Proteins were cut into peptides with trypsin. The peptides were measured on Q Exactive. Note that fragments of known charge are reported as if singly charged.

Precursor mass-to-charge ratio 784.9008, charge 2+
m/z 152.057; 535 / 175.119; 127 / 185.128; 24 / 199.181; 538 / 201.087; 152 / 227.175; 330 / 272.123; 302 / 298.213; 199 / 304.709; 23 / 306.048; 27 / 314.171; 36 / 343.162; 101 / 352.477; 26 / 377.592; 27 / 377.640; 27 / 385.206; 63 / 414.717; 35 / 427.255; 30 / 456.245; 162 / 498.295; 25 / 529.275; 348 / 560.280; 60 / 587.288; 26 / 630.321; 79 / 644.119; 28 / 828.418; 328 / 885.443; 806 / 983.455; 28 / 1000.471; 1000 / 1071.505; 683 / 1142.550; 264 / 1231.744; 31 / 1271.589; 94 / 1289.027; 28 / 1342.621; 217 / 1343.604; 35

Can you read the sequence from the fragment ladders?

From precursor m/z 784.9008 and charge 2+, the neutral mass comes to 1567.787 Da.

The y ladder begins at 19.018 (water plus a proton) and is read from the C-terminus:
y1 175.119: +156.101 = R
y ion 529.275: +354.156 = residues left unassigned
y ion 630.321: +101.046 = T
y ion 828.418: +198.097 = a gap, perhaps P + T
y ion 885.443: +57.025 = G
y ion 1000.471: +115.028 = tentatively D
y ion 1071.505: +71.034 = A
y ion 1142.550: +71.045 = A
y ion 1271.589: +129.039 = E
y ion 1342.621: +71.032 = A
Going from the last y ion to the whole peptide (MH+): 226.17 = tentatively L/I + L/I

b series, N-terminal end first, starting from the mass of a proton (1.007):
b2 227.175: +226.168 = tentatively L/I + L/I
b3 298.213: +71.038 = A
b4 427.255: +129.042 = E
b5 498.295: +71.040 = A

So far the sequence reads <gap 226.168>AEAA<gap 115.028>G<gap 198.097>T<gap 354.156>R, with masses in place of the unread parts.

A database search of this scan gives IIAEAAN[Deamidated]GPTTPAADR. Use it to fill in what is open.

226.168 = II (calculated 226.168)
115.028 = N[Deamidated] (calculated 115.027)
198.097 = PT (calculated 198.100)
354.156 = PAAD (calculated 354.154)
Total: 1567.784 Da calculated, 1567.787 Da from the precursor.

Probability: 99%
Annotation: y1 at 175.119; y5 at 529.275; y6 at 630.321; y8 at 828.418; y8++ at 414.717; y9 at 885.443; y10 at 1000.471; y11 at 1071.505; y12 at 1142.550; y13 at 1271.589; y14 at 1342.621; b2 at 227.175; b3 at 298.213; b4 at 427.255; b5 at 498.295; y10-NH3 at 983.455; a2 at 199.181; internal IA at 185.128; internal AE at 201.087; internal AEA at 272.123; internal IAE at 314.171; internal AEAA at 343.162; internal IAEA at 385.206